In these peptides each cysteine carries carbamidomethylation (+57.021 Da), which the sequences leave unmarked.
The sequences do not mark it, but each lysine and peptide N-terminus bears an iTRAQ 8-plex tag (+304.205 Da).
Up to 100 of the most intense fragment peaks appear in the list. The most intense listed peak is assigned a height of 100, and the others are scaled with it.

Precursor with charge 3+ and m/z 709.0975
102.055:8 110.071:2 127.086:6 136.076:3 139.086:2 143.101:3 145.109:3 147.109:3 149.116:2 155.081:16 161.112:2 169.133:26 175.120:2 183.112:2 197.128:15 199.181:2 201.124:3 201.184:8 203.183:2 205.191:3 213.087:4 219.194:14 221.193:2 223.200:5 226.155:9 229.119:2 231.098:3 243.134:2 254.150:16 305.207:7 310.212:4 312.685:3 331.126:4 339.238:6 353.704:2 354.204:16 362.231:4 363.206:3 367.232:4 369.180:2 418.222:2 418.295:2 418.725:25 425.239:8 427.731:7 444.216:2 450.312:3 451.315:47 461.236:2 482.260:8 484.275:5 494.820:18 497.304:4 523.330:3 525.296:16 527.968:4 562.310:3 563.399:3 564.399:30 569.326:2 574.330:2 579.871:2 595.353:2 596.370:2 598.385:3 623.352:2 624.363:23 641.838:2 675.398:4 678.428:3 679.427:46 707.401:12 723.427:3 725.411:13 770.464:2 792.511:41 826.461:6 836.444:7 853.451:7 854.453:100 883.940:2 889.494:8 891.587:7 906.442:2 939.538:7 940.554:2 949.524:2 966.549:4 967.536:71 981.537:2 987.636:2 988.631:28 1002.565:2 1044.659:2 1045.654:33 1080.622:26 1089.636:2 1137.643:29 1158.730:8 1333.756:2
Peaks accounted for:
| m/z | ion |
|---|---|
| 451.32 | y1 +K |
| 564.40 | y2 +I |
| 679.43 | y3 +D |
| 792.51 | y4 +L |
| 891.59 | y5 +V |
| 988.63 | y6 +P |
| 494.82 | y6²⁺ |
| 1045.65 | y7 +G |
| 523.33 | y7²⁺ |
| 1158.73 | y8 +I |
| 579.87 | y8²⁺ |
| 362.23 | b1 +G |
| 525.30 | b2 +Y |
| 624.36 | b3 +V |
| 725.41 | b4 +T |
| 854.45 | b5 +Q[Deamidated] |
| 967.54 | b6 +I |
| 1080.62 | b7 +I |
| 1137.64 | b8 +G |
| 1333.76 | b10 +PV |
| 707.40 | b4-H2O |
| 836.44 | b5-H2O |
| 949.52 | b6-H2O |
| 497.30 | a2 |
| 596.37 | a3 |
| 826.46 | a5 |
| 939.54 | a6 |
| 127.09 | int(GP-CO) |
| 155.08 | int(GP) |
| 169.13 | int(PV-CO) |
| 183.11 | int(VT-H2O) |
| 197.13 | int(PV) |
| 201.12 | int(VT) |
| 213.09 | int(TQ[Deamidated]-H2O) |
| 229.12 | int(LD) |
| 231.10 | int(TQ[Deamidated]) |
| 243.13 | int(Q[Deamidated]I) |
| 254.15 | int(GPV) |
| 310.21 | int(PVL) |
| 367.23 | int(IGPV) |
| 425.24 | int(PVLD) |
| 136.08 | imm. Y |
Call: GYVTQ[Deamidated]IIGPVLDIK
Certainty: 99%
Mods: deamidation on Q5
Monoisotopic mass: 2124.2656 Da
Error: +2.4 ppm
Explained intensity: 74%
Bonds covered: 13 of 13
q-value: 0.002
Protein: ATP synthase subunit beta, chloroplastic (atpB, A0T0D2)
Protein's organism: Phaeodactylum tricornutum
Precursor neutral mass: 2124.271 Da

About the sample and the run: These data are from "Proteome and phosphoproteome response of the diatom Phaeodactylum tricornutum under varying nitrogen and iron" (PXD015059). The sample is from Phaeodactylum tricornutum. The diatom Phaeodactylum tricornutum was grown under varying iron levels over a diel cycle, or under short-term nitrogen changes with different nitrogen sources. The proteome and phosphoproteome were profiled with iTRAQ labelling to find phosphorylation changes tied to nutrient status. Sample details: material: cells. Enzyme used for proteolysis: trypsin. What were the spectra measured on? LTQ Orbitrap Velos.